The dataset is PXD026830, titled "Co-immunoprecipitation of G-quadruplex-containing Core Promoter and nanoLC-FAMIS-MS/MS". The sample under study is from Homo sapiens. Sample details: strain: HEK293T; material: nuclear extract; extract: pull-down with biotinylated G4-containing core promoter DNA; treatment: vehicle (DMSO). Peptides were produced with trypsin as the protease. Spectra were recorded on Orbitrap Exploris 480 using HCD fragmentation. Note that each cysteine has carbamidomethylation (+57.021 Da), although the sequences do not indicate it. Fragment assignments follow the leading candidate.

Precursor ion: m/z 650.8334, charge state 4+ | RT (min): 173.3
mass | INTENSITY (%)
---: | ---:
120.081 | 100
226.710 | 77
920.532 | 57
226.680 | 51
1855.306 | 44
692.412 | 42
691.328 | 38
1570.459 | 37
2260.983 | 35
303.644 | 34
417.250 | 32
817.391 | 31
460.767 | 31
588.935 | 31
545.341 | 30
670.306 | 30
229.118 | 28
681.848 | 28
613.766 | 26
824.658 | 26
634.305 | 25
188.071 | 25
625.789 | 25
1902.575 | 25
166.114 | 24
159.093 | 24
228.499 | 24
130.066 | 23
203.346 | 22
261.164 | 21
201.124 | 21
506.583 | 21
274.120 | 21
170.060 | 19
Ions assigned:
417.25 y3
545.34 y4
692.41 y5
920.53 y7
460.77 y7(2+)
613.77 b11(2+)
670.31 b12(2+)
120.08 Imm-F
Match: NTHATTHNAYDLEVIDIFKIER (confidence 0.90)
PTMs: none; Formula: C115H178N32O37; Theoretical neutral mass: 2599.3031 Da; Cleavages seen: 6 of 21; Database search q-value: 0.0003; Measured neutral mass: 2599.304 Da